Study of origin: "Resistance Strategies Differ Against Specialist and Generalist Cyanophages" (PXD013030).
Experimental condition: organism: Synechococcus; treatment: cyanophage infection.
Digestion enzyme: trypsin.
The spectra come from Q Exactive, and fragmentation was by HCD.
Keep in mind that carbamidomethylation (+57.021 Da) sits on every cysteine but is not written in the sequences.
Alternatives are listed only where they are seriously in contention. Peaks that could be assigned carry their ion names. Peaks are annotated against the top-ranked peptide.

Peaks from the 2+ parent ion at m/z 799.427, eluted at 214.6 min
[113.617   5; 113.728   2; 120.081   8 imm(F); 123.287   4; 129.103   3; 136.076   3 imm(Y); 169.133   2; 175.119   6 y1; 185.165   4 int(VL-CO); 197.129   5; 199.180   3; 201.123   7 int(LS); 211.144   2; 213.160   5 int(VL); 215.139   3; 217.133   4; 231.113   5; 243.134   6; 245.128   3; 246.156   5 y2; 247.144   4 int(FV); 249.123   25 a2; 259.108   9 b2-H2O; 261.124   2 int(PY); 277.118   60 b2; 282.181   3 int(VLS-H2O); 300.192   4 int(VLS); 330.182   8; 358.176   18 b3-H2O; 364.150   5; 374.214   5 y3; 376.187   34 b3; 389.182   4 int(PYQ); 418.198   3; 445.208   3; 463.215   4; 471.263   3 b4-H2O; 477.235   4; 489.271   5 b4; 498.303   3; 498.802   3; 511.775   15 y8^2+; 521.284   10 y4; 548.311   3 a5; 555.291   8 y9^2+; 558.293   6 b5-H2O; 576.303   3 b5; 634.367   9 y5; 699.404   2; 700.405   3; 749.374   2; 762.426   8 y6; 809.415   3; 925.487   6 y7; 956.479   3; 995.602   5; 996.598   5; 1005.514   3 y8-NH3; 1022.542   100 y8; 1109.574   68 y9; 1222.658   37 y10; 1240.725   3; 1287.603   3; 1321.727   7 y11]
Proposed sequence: EFVLSPYQLFQAR, 99%
Theoretical neutral mass: 1596.8300 Da | Intensity explained: 82%